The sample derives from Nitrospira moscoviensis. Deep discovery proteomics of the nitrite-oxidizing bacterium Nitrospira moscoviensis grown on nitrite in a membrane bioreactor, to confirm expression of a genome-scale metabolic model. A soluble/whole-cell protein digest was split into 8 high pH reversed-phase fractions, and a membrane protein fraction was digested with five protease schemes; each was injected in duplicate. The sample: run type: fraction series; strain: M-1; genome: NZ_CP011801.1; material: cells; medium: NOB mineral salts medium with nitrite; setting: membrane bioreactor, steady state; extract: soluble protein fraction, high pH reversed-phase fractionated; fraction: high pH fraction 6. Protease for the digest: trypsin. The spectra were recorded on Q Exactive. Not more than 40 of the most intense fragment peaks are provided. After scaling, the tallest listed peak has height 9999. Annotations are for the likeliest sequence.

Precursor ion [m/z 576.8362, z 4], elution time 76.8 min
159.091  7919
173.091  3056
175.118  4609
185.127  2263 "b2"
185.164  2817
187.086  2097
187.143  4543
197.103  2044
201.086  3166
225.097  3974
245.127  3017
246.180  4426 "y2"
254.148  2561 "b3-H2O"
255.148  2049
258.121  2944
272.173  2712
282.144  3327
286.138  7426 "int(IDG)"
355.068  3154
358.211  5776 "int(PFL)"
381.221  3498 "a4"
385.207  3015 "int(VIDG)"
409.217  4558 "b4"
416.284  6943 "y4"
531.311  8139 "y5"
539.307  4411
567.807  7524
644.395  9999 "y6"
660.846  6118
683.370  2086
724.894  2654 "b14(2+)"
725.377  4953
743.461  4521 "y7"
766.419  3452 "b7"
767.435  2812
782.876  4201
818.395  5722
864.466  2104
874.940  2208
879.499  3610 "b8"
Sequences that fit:
1) LASHPFLIKPGTEGLVIDGLVK | 90%
Modifications: none; Bond coverage: 10 of 21; From protein: Putative NADH-quinone oxidoreductase, subunit G (NITMOv2_0163, A0A0K2G6N0); Species: Nitrospira moscoviensis; Measured neutral mass: 2303.316 Da